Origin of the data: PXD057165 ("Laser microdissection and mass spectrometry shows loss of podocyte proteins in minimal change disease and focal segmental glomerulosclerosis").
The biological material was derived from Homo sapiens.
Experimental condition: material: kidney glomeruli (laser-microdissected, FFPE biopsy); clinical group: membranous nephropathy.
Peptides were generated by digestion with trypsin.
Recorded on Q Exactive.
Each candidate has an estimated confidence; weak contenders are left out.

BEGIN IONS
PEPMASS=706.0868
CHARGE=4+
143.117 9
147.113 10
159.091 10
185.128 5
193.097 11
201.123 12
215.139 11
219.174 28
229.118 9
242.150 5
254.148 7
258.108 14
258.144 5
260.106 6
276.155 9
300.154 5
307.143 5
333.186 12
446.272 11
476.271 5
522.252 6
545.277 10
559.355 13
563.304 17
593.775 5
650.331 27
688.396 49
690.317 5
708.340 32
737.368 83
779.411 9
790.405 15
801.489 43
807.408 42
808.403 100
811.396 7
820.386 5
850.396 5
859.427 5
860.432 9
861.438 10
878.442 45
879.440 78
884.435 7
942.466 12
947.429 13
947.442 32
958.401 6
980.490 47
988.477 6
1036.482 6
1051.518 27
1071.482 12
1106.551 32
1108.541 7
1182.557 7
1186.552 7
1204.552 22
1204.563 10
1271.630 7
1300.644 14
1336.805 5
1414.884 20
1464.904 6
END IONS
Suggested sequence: EKLC[Propionamide]YVALDFEQEMATAASSSSLEK
Certainty: medium, 70%
What each peak is: y1 147.113, internal AL 185.128, internal SL 201.123, internal LD 229.118, internal EQ 258.108, b2 258.144, y2 276.155, internal ALD 300.154, y4 476.271, b4 545.277, y5 563.304, y6 650.331, b5 708.340, y7 737.368, a6 779.411, b6 807.408, y8 808.403, b13++ 820.386, b7-H2O 860.432, y9-H2O 861.438, b7 878.442, y9 879.440, y10 980.490, y11 1051.518, b9 1106.551, y12 1182.557